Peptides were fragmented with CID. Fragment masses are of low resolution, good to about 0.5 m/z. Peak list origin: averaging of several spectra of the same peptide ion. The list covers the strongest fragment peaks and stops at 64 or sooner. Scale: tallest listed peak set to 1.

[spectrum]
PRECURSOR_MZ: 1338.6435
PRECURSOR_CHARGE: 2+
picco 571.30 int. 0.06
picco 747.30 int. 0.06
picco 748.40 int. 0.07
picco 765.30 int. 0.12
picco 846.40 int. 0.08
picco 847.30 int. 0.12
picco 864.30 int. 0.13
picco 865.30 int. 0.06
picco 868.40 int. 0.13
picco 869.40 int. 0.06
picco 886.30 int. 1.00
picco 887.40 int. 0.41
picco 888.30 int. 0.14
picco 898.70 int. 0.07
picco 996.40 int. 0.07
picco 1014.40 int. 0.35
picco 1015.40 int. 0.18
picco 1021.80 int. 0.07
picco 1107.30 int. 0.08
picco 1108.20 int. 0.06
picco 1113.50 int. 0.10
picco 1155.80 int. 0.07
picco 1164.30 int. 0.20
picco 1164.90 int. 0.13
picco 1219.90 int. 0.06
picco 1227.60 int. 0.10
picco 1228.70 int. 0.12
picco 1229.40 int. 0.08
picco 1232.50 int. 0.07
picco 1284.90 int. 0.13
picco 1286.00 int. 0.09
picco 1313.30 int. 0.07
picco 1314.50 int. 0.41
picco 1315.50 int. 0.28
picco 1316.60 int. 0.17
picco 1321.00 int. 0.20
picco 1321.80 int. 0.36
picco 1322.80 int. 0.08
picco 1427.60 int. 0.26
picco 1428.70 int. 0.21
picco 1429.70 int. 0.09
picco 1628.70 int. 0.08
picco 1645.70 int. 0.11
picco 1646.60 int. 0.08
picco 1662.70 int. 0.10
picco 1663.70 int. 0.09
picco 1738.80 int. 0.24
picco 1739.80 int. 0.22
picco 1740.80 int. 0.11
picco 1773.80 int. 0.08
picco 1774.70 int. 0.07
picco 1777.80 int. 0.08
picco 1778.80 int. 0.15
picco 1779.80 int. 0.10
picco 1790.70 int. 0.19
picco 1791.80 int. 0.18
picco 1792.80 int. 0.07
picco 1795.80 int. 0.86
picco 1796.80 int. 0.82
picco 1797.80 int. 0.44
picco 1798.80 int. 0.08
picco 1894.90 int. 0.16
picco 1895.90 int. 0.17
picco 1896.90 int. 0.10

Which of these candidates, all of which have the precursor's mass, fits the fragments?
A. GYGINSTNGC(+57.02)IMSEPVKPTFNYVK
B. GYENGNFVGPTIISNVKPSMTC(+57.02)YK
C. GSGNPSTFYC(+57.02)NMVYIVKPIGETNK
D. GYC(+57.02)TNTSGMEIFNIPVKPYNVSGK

Answer: B

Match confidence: firm, 99%
Ion assignments: 571.30 -> y4, 765.30 -> b7-NH3, 864.30 -> b8-NH3, 865.30 -> b8-NH3 13C, 886.30 -> y7, 887.40 -> y7 13C, 898.70 -> y16++, 996.40 -> y8-H2O, 1014.40 -> y8, 1015.40 -> y8 13C, 1107.30 -> y20++, 1113.50 -> y9, 1164.30 -> y21++, 1227.60 -> y10, 1228.70 -> y22++, 1232.50 -> b12-NH3, 1314.50 -> y11, 1315.50 -> y11 13C, 1427.60 -> y12, 1428.70 -> y12 13C, 1645.70 -> b16-NH3, 1646.60 -> b16-NH3 13C, 1662.70 -> b16, 1663.70 -> b16 13C, 1738.80 -> y15, 1739.80 -> y15 13C, 1773.80 -> b17-NH3, 1774.70 -> b17-NH3 13C, 1777.80 -> y16-H2O, 1778.80 -> y16-NH3, 1779.80 -> y16-NH3 13C, 1790.70 -> b17, 1791.80 -> b17 13C, 1795.80 -> y16, 1796.80 -> y16 13C, 1894.90 -> y17, 1895.90 -> y17 13C